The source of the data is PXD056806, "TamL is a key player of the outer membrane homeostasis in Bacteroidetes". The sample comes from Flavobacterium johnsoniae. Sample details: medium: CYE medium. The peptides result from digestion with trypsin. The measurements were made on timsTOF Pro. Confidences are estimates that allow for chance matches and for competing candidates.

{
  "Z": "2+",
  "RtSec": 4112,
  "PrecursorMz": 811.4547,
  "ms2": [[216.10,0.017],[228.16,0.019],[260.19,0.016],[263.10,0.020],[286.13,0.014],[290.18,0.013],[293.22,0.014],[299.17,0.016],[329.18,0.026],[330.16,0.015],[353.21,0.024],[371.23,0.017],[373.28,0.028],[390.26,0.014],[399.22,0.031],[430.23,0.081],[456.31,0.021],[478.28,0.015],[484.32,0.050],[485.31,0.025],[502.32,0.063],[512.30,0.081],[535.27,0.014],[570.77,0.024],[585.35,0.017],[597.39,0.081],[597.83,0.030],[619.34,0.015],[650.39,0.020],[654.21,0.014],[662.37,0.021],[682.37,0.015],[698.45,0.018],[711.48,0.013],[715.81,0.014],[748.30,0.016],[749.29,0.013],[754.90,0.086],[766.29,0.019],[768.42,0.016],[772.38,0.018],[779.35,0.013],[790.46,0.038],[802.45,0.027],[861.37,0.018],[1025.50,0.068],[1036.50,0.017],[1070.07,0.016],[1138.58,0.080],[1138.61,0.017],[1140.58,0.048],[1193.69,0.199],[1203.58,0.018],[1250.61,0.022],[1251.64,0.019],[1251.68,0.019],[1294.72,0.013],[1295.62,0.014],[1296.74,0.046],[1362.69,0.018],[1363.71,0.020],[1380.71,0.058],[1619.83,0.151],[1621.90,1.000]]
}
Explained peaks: 754.90 y12²⁺, 597.39 b5, 1138.58 y9, 1025.50 y8, 502.32 y4, 1380.71 y11, 484.32 b4, 373.28 y3, 802.45 prec-H2O²⁺, 353.21 b3-H2O, 1251.68 y10, 698.45 b6, 1362.69 b11, 371.23 b3
Peptide matches:
1) IKEIITC[Carbamidomethyl]DFEIIK (confidence 90%)
Modifications: carbamidomethylation on C7
Molecular formula: C74H124N16O22S
Cleavages seen: 9 of 12
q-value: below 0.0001
Residues the ladder does not order: C7-F9, I12-K13